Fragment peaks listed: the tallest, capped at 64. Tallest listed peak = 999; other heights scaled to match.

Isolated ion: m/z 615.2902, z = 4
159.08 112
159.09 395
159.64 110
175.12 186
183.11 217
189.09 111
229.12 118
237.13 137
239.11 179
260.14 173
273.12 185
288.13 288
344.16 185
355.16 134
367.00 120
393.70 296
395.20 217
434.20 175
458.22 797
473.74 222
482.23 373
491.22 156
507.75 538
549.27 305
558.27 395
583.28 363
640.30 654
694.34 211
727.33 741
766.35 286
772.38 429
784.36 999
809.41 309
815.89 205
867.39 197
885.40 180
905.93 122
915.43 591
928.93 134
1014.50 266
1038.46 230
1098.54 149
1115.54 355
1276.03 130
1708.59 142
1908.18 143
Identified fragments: {"y(1)+": 175.12, "y(3)+": 395.20, "y(4)+": 482.23, "y(5)+": 583.28, "y(6)+": 640.30, "y(7)+": 727.33, "y(8)+": 784.36, "y(9)+": 885.40, "b(2)+": 239.11, "b(4)+": 558.27, "b(5)++": 344.16, "b(6)++": 393.70, "b(7)+": 915.43, "b(7)++": 458.22, "b(8)+": 1014.50, "b(8)++": 507.75, "b(9)+": 1115.54, "y(7)-H2O++": 355.16, "y(8)-H2O+": 766.35, "y(9)-H2O+": 867.39, "y(9)-H2O++": 434.20, "y(10)-H2O++": 491.22, "y(11)-H2O+": 1038.46, "b(9)-H2O++": 549.27, "TG internal": 159.08, "EV internal": 229.12, "TW-CO internal": 260.14, "TGN internal": 273.12, "TW internal": 288.13, "immonium W": 159.09}
Possible identities:
  THRYEVEVTWTGNTGSGTSGYR | 99%
Modified residues: none | Elemental formula: C105H156N32O37 | Taxon: Mycolicibacterium smegmatis | Observed mass: 2457.132 Da

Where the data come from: This sample is of Mycolicibacterium smegmatis origin. FLAG pull-downs were used to find interaction partners of the essential transcription factor CarD and of ApeB in Mycobacterium smegmatis. Eluates from CarD-FLAG, ApeB-FLAG and untagged wild-type strains were analysed at exponential and stationary growth phase, one run each. The sample: material: cells; genotype: CarD-FLAG; treatment: anhydrotetracycline induction; dose: 1 ng/mL anhydrotetracycline; time: stationary phase (24 h); medium: Middlebrook 7H9 with 0.2% glycerol and 0.05% Tween 80; extract: anti-FLAG immunoprecipitation eluate. Digestion enzyme: trypsin. The fragmentation method was HCD, and the measurements were made on Orbitrap Fusion Lumos.